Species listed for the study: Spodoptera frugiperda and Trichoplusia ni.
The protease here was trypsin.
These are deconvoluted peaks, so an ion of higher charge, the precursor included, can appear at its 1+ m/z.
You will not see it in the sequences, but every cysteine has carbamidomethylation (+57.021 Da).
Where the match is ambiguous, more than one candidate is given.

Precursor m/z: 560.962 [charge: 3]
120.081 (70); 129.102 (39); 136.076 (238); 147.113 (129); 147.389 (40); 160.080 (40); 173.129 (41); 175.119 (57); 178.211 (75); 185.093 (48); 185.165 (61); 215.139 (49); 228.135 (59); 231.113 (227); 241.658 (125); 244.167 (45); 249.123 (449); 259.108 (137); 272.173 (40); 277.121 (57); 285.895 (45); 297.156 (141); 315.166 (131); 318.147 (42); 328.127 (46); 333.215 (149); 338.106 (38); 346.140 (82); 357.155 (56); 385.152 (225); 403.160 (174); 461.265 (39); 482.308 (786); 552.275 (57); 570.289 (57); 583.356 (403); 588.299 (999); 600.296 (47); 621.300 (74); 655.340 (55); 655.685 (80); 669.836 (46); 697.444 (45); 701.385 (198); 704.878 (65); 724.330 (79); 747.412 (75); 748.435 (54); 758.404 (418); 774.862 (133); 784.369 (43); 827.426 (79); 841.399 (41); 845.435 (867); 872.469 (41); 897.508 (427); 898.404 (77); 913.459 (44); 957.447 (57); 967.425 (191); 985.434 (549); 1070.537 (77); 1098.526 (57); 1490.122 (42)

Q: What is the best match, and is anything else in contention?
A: {"SDRYVYGGSITPLPR": "99%"}

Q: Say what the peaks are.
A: 175.12 y1; 272.17 y2; 482.31 y4; 241.66 y4^2+; 583.36 y5; 897.51 y9; 621.30 b5; 784.37 b6; 841.40 b7; 898.40 b8; 985.43 b9; 1098.53 b10; 600.30 b11^2+; 967.43 b9-18; 957.45 a9; 315.17 internal GGSI; 136.08 immonium Y

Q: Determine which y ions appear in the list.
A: y1, y2, y4, y5 and y9.